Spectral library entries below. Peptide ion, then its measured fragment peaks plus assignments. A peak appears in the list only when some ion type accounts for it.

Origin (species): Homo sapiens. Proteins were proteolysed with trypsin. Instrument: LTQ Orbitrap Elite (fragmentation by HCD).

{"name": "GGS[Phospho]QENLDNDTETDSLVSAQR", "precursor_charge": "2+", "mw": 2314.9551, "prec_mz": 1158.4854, "ions": [
  {"mz": 312.131, "intensity": 93, "assignment": "b4-H3PO4"},
  {"mz": 441.175, "intensity": 197, "assignment": "b5-H3PO4"},
  {"mz": 461.248, "intensity": 630, "assignment": "y4"},
  {"mz": 555.223, "intensity": 176, "assignment": "b6-H3PO4"},
  {"mz": 560.315, "intensity": 329, "assignment": "y5"},
  {"mz": 673.406, "intensity": 128, "assignment": "y6"},
  {"mz": 760.425, "intensity": 298, "assignment": "y7"},
  {"mz": 875.467, "intensity": 150, "assignment": "y8"},
  {"mz": 976.497, "intensity": 373, "assignment": "y9"},
  {"mz": 1105.549, "intensity": 329, "assignment": "y10"},
  {"mz": 1206.585, "intensity": 351, "assignment": "y11"},
  {"mz": 1321.624, "intensity": 320, "assignment": "y12"},
  {"mz": 1435.660, "intensity": 476, "assignment": "y13"},
  {"mz": 1550.694, "intensity": 999, "assignment": "y14"},
  {"mz": 1663.783, "intensity": 492, "assignment": "y15"}
]}
Match confidence: almost certain, 99%